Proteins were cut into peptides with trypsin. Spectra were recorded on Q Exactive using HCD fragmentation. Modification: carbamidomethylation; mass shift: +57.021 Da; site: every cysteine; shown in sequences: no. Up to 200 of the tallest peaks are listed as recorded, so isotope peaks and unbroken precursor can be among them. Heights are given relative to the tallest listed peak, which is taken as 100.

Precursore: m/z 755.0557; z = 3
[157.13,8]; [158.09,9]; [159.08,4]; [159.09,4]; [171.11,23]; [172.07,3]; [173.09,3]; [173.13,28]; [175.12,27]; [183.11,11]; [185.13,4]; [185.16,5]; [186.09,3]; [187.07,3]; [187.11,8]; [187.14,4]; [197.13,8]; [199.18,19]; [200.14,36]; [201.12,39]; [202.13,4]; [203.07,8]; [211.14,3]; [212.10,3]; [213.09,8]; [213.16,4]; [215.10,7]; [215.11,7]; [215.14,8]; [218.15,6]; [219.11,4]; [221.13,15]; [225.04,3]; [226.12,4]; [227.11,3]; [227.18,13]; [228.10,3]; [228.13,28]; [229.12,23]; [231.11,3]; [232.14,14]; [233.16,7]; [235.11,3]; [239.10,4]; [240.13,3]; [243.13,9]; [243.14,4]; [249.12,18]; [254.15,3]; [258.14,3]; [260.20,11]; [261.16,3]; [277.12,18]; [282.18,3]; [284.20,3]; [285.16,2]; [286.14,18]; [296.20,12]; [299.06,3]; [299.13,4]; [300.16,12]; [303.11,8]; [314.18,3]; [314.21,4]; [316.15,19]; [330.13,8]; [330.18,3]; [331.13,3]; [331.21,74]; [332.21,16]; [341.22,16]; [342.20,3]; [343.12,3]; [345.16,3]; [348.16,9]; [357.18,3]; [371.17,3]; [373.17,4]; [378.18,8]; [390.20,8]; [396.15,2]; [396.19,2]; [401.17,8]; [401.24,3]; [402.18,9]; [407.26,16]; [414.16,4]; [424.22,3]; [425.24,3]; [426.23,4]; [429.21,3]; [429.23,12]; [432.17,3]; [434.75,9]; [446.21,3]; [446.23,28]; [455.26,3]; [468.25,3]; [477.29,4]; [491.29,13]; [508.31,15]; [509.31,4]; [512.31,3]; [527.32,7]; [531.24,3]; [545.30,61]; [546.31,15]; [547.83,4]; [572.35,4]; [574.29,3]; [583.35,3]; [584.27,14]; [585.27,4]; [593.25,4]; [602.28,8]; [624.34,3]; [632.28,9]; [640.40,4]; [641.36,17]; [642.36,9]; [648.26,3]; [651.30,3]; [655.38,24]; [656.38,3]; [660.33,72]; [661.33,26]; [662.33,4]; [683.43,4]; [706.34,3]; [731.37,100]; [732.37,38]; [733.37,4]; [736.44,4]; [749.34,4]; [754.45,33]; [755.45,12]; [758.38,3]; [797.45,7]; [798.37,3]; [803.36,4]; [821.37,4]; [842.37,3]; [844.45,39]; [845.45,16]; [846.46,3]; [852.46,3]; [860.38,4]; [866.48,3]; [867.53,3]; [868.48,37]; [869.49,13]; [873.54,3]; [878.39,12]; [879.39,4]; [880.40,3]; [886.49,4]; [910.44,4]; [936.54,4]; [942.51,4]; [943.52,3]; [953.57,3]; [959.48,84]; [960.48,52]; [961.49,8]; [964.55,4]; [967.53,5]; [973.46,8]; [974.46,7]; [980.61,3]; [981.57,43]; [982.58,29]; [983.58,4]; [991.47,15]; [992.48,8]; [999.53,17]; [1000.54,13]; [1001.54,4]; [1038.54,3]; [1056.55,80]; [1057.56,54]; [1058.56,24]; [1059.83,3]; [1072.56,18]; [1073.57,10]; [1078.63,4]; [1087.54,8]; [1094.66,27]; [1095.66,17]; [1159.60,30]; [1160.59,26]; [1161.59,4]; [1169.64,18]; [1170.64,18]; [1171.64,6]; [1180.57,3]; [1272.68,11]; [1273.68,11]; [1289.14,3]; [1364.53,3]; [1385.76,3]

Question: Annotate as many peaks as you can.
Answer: 175.12 = y1; 232.14 = y2; 331.21 = y3; 446.23 = y4; 545.30 = y5; 660.33 = y6; 731.37 = y7; 844.45 = y8; 959.48 = y9; 1072.56 = y10; 1159.60 = y11; 1272.68 = y12; 1385.76 = y13; 171.11 = b2; 286.14 = b3; 373.17 = b4; 531.24 = b6; 602.28 = b7; 749.34 = b8; 878.39 = b9; 991.47 = b10; 158.09 = y1-NH3; 215.11 = y2-NH3; 314.18 = y3-NH3; 429.21 = y4-NH3; 584.27 = b7-H2O; 860.38 = b9-H2O; 973.46 = b10-H2O; 258.14 = a3; 574.29 = a7; 157.13 = internal IA-CO; 159.08 = internal GT; 173.09 = internal TA; 173.13 = internal LS-CO; 183.11 = internal LS-H2O; 185.13 = internal IA; 187.07 = internal AD; 187.11 = internal DV-CO; 199.18 = internal IL-CO; 201.12 = internal LS; 203.07 = internal DS; 215.10 = internal DV; 215.14 = internal EI-CO; 219.11 = internal AF; 227.18 = internal IL; 229.12 = internal LD; 243.13 = internal EI; 249.12 = internal FE-CO; 277.12 = internal FE; 296.20 = internal ILS-H2O; 300.16 = internal DIA; 314.21 = internal ILS; 316.15 = internal LDS; 330.13 = internal DVD; 342.20 = internal IDI; 348.16 = internal AFE; 390.20 = internal FEI; 401.17 = internal ADVD; 429.23 = internal LSID; 202.13 = internal LS isotope; 331.13 = internal DVD isotope; 332.21 = y3 isotope; 546.31 = y5 isotope; 585.27 = b7-H2O isotope; 661.33 = y6 isotope; 662.33 = y6 2nd isotope; 732.37 = y7 isotope; 733.37 = y7 2nd isotope; 845.45 = y8 isotope; 846.46 = y8 2nd isotope; 879.39 = b9 isotope; 880.40 = b9 2nd isotope; 960.48 = y9 isotope; 961.49 = y9 2nd isotope; 974.46 = b10-H2O isotope; 992.48 = b10 isotope; 1073.57 = y10 isotope; 1160.59 = y11 isotope; 1161.59 = y11 2nd isotope; 1273.68 = y12 isotope

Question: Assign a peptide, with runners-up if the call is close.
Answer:
- GLDSGTAFEILSIDIADVDVGR - 0.99

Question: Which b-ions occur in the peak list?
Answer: b2, b3, b4, b6, b7, b8, b9 and b10.